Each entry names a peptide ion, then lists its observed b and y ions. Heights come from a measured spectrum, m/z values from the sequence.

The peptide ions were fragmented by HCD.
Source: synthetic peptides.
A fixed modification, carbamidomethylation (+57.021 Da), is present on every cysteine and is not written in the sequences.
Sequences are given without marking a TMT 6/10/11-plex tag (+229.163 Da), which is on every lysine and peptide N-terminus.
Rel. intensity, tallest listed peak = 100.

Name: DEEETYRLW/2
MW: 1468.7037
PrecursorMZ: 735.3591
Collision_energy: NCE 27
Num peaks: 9
345.1971 40 b(1)
576.7722 100 b(7)++
603.2823 20 b(3)
633.3142 40 b(8)++
732.3250 60 b(4)
738.3933 40 y(5)
833.3726 40 b(5)
996.4785 20 y(7)
1125.5211 20 y(8)

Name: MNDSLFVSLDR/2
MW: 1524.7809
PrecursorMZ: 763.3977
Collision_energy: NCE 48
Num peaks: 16
175.1190 100 y(1)
290.1459 9 y(2)
361.2107 20 b(1)
403.2299 6 y(3)
475.2536 11 b(2)
490.2620 9 y(4)
589.3304 4 y(5)
590.2806 74 b(3)
677.3126 59 b(4)
736.3988 4 y(6)
790.3967 38 b(5)
849.4828 2 y(7)
936.5149 16 y(8)
937.4651 16 b(6)
1036.5334 2 b(7)
1051.5419 2 y(9)

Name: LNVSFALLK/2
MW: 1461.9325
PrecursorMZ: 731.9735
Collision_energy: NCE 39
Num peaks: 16
343.2543 72 b(1)
376.2757 100 y(1)
457.2972 80 b(2)
489.3598 48 y(2)
556.3656 36 b(3)
602.4438 28 y(3)
643.3976 31 b(4)
673.4810 25 y(4)
790.4661 21 b(5)
820.5494 16 y(5)
861.5032 37 b(6)
907.5814 32 y(6)
974.5872 28 b(7)
1006.6498 9 y(7)
1087.6713 14 b(8)
1120.6927 19 y(8)

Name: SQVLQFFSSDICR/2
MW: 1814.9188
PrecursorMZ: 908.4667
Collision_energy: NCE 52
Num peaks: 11
175.1190 47 y(1)
317.2022 69 b(1)
335.1496 12 y(2)
445.2608 100 b(2)
448.2337 26 y(3)
544.3292 53 b(3)
563.2606 2 y(4)
650.2927 1 y(5)
657.4133 24 b(4)
737.3246 2 y(6)
785.4719 14 b(5)

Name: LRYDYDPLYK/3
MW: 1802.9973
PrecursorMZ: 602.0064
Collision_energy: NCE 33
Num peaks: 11
375.2416 2 y(4)++
389.2265 17 b(4)++
470.7581 1 b(5)++
528.2716 100 b(6)++
539.3391 12 y(2)
576.7980 5 b(7)++
633.3400 4 b(8)++
652.4232 4 y(3)
749.4759 36 y(4)
1027.5662 2 y(6)
1055.5359 4 b(6)

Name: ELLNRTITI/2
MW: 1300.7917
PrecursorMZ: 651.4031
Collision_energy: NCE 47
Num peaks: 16
132.1019 9 y(1)
233.1496 22 y(2)
359.2128 86 b(1)
428.2661 17 b(5)++
447.2813 3 y(4)
472.2969 100 b(2)
478.7899 6 b(6)++
535.3320 3 b(7)++
585.3809 60 b(3)
585.8558 2 b(8)++
603.3824 6 y(5)
699.4238 33 b(4)
717.4254 13 y(6)
830.5094 11 y(7)
855.5250 2 b(5)
943.5935 10 y(8)

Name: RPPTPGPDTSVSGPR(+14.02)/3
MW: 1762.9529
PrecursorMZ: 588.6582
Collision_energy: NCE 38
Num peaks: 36
172.1080 15 y(3)++
189.1346 19 y(1)
193.6393 1 b(1)++
242.1657 1 b(2)++
286.1874 5 y(2)
290.6920 2 b(3)++
341.2159 20 b(4)++
343.2088 9 y(3)
386.2713 13 b(1)
389.7423 1 b(5)++
418.2530 15 b(6)++
430.2408 27 y(4)
465.2380 14 y(9)++
466.7794 4 b(7)++
493.7487 3 y(10)++
524.2928 100 b(8)++
529.3093 13 y(5)
542.2751 29 y(11)++
574.8167 13 b(9)++
616.3413 23 y(6)
618.3327 34 b(10)++
667.8669 18 b(11)++
681.4245 6 b(4)
689.8517 14 y(14)++
711.3829 15 b(12)++
717.3890 53 y(7)
739.8937 23 b(13)++
788.4200 4 b(14)++
832.4159 12 y(8)
835.4988 4 b(6)
929.4687 13 y(9)
986.4902 18 y(10)
1047.5785 2 b(8)
1083.5430 20 y(11)
1184.5906 1 y(12)
1378.6962 3 y(14)